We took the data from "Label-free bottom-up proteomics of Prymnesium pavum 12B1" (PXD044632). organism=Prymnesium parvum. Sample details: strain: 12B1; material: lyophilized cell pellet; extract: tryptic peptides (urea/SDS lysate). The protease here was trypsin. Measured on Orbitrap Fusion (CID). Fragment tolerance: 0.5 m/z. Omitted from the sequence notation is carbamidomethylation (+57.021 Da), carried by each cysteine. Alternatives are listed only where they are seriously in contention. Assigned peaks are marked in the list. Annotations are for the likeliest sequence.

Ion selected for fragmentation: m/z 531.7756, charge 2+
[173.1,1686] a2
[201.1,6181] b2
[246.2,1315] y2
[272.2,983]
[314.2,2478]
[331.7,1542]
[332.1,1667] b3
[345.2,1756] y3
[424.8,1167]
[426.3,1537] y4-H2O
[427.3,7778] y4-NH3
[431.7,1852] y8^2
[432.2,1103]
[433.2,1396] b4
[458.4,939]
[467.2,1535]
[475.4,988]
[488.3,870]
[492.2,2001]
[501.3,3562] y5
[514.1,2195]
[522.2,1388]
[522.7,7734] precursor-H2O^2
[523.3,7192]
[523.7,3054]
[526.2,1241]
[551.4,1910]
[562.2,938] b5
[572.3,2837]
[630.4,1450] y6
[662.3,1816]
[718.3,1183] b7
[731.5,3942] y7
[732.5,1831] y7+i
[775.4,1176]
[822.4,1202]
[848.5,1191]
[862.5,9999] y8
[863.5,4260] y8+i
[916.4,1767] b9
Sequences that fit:
1) AEMTEGVVVK (99%)
Precursor mass error: -5.7 ppm; Source protein: NAD(P)-binding domain-containing protein (AB1Y20_014937, A0AB34JZ81); Protein positions: 481-490; Organism: Prymnesium parvum